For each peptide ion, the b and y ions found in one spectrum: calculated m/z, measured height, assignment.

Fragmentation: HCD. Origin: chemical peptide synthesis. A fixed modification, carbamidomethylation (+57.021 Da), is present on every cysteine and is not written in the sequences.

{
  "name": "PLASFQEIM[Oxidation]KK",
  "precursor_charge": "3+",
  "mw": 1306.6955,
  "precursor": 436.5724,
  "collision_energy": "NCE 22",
  "peakList": [[147.113, 4.6, "y1"], [211.144, 16.9, "b2"], [332.689, 2.8, "y5++"], [369.213, 4.5, "b4"], [422.243, 7.5, "y3"], [513.768, 9.3, "y8++"], [516.282, 7.0, "b5"], [535.327, 7.9, "y4"], [549.287, 100.0, "y9++"], [605.829, 41.8, "y10++"], [664.370, 12.0, "y5"]]
}

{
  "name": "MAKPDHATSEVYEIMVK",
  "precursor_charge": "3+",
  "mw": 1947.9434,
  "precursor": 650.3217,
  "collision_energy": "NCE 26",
  "peakList": [[147.113, 37.6, "y1"], [203.085, 27.8, "b2"], [246.181, 27.4, "y2"], [340.663, 36.3, "b6++"], [376.181, 49.7, "b7++"], [377.222, 19.6, "y3"], [426.705, 49.2, "b8++"], [470.221, 9.7, "b9++"], [490.306, 26.1, "y4"], [534.743, 57.4, "b10++"], [549.281, 8.4, "y9++"], [584.277, 49.7, "b11++"], [619.348, 31.9, "y5"], [665.808, 12.0, "b12++"], [680.318, 25.9, "b6"], [703.853, 22.4, "y12++"], [730.330, 44.0, "b13++"], [782.412, 82.1, "y6"], [786.872, 33.9, "b14++"], [809.893, 100.0, "y14++"], [852.392, 36.0, "b15++"], [852.403, 36.0, "b8"], [873.940, 57.1, "y15++"], [881.480, 48.2, "y7"], [909.459, 53.5, "y16++"], [1010.523, 10.8, "y8"], [1097.555, 61.2, "y9"], [1167.546, 8.5, "b11"], [1198.602, 43.6, "y10"]]
}

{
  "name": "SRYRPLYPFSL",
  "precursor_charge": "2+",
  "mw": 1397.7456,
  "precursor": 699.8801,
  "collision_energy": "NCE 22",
  "peakList": [[132.102, 21.6, "y1"], [219.134, 24.4, "y2"], [244.140, 38.3, "b2"], [463.255, 99.4, "y4"], [468.756, 36.8, "b7++"], [563.305, 59.1, "b4"], [626.318, 53.1, "y5"], [634.333, 100.0, "b10++"], [836.455, 75.2, "y7"], [1155.620, 39.1, "y9"]]
}

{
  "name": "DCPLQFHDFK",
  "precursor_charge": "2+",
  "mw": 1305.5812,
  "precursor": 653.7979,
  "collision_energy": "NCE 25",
  "peakList": [[147.113, 5.2, "y1"], [276.065, 36.8, "b2"], [294.181, 24.3, "y2"], [516.269, 82.3, "y8++"], [546.267, 5.2, "y4"], [596.284, 27.6, "y9++"], [693.336, 13.2, "y5"], [821.394, 14.5, "y6"], [934.478, 4.3, "y7"], [1013.415, 14.1, "b8"], [1031.531, 100.0, "y8"]]
}

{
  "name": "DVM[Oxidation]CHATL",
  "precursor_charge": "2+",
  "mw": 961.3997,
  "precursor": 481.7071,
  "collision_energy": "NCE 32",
  "peakList": [[132.102, 54.7, "y1"], [215.103, 61.7, "b2"], [233.150, 35.3, "y2"], [304.187, 1.5, "y3"], [330.117, 10.2, "b5++"], [362.138, 16.2, "b3"], [374.659, 5.7, "y6++"], [416.160, 2.4, "b7++"], [441.246, 41.0, "y4"], [522.169, 2.7, "b4"], [601.276, 29.9, "y5"], [659.228, 22.2, "b5"], [748.312, 100.0, "y6"], [831.312, 16.3, "b7"]]
}

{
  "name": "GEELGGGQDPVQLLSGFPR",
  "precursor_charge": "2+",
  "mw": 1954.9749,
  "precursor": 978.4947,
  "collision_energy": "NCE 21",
  "peakList": [[175.119, 4.3, "y1"], [187.071, 11.2, "b2"], [272.172, 100.0, "y2"], [316.114, 29.8, "b3"], [419.240, 16.9, "y3"], [429.198, 19.6, "b4"], [476.262, 42.5, "y4"], [486.219, 18.3, "b5"], [543.241, 14.9, "b6"], [557.324, 1.0, "y10++"], [563.294, 92.4, "y5"], [600.262, 13.2, "b7"], [676.378, 54.3, "y6"], [707.378, 2.7, "y13++"], [728.321, 30.1, "b8"], [735.889, 12.0, "y14++"], [764.399, 49.7, "y15++"], [789.462, 36.1, "y7"], [820.941, 42.8, "y16++"], [843.348, 69.7, "b9"], [885.463, 20.7, "y17++"], [917.520, 41.6, "y8"], [1016.589, 2.6, "y9"], [1039.469, 23.5, "b11"], [1113.641, 92.4, "y10"], [1167.528, 15.5, "b12"], [1228.668, 43.4, "y11"], [1280.612, 20.2, "b13"], [1356.727, 10.6, "y12"], [1393.696, 30.9, "b14"], [1413.749, 16.3, "y13"], [1470.770, 18.1, "y14"], [1480.728, 10.3, "b15"], [1527.791, 32.3, "y15"], [1537.749, 5.2, "b16"], [1640.875, 1.5, "y16"], [1684.818, 23.4, "b17"], [1781.870, 1.7, "b18"]]
}

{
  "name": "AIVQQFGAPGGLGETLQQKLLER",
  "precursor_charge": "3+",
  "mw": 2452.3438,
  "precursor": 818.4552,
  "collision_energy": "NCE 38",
  "peakList": [[175.119, 64.3, "y1"], [185.128, 85.0, "b2"], [284.197, 21.1, "b3"], [304.162, 15.2, "y2"], [417.246, 20.0, "y3"], [530.330, 18.6, "y4"], [658.425, 11.8, "y5"], [771.436, 21.1, "y14++"], [786.483, 16.2, "y6"], [819.962, 100.0, "y15++"], [914.542, 33.3, "y7"], [957.526, 13.4, "y18++"], [1027.626, 21.4, "y8"], [1075.602, 10.0, "b21++"], [1128.674, 21.9, "y9"], [1314.738, 44.2, "y11"], [1541.865, 11.5, "y14"], [1638.917, 24.6, "y15"]]
}

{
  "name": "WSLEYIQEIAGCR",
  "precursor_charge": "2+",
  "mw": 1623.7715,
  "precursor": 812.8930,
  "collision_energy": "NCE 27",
  "peakList": [[175.119, 7.5, "y1"], [274.119, 24.6, "b2"], [335.150, 4.8, "y2"], [387.203, 6.4, "b3"], [392.171, 39.1, "y3"], [417.200, 1.9, "y7++"], [463.208, 45.9, "y4"], [516.245, 20.3, "b4"], [555.274, 2.7, "y9++"], [576.292, 28.5, "y5"], [619.795, 1.3, "y10++"], [676.337, 5.8, "y11++"], [679.309, 14.0, "b5"], [705.335, 41.0, "y6"], [792.393, 9.5, "b6"], [833.393, 100.0, "y7"], [920.451, 3.9, "b7"], [946.477, 74.6, "y8"], [1049.494, 4.2, "b8"], [1109.541, 81.9, "y9"], [1162.578, 2.7, "b9"], [1233.615, 2.4, "b10"], [1238.583, 46.0, "y10"], [1351.667, 24.8, "y11"], [1438.699, 19.4, "y12"]]
}

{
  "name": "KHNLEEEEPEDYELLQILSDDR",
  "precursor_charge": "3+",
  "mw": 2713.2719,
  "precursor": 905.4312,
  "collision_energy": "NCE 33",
  "peakList": [[175.119, 74.4, "y1"], [266.161, 13.6, "b2"], [290.146, 68.9, "y2"], [380.204, 7.9, "b3"], [405.173, 12.0, "y3"], [492.205, 56.8, "y4"], [605.289, 88.7, "y5"], [618.281, 12.1, "b10++"], [622.331, 16.6, "b5"], [675.794, 39.6, "b11++"], [718.373, 82.6, "y6"], [751.373, 16.1, "b6"], [757.326, 26.1, "b12++"], [821.847, 59.4, "b13++"], [846.432, 100.0, "y7"], [878.389, 23.0, "b14++"], [880.416, 15.1, "b7"], [934.931, 19.3, "b15++"], [959.516, 76.7, "y8"], [998.960, 6.5, "b16++"], [1009.458, 70.7, "b8"], [1055.502, 8.5, "b17++"], [1072.600, 33.3, "y9"], [1201.642, 16.6, "y10"], [1350.581, 7.6, "b11"], [1364.706, 7.9, "y11"]]
}

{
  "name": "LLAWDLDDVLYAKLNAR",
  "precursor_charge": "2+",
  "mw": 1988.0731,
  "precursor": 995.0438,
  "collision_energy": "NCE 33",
  "peakList": [[175.119, 45.4, "y1"], [227.175, 71.1, "b2"], [298.213, 38.5, "b3"], [473.283, 38.2, "y4"], [601.378, 52.2, "y5"], [672.415, 46.2, "y6"], [835.478, 84.6, "y7"], [881.960, 39.3, "y15++"], [948.562, 93.8, "y8"], [1047.631, 60.5, "y9"], [1162.658, 75.0, "y10"], [1277.685, 91.0, "y11"], [1390.769, 65.2, "y12"], [1505.796, 100.0, "y13"], [1691.875, 48.1, "y14"], [1762.912, 29.2, "y15"]]
}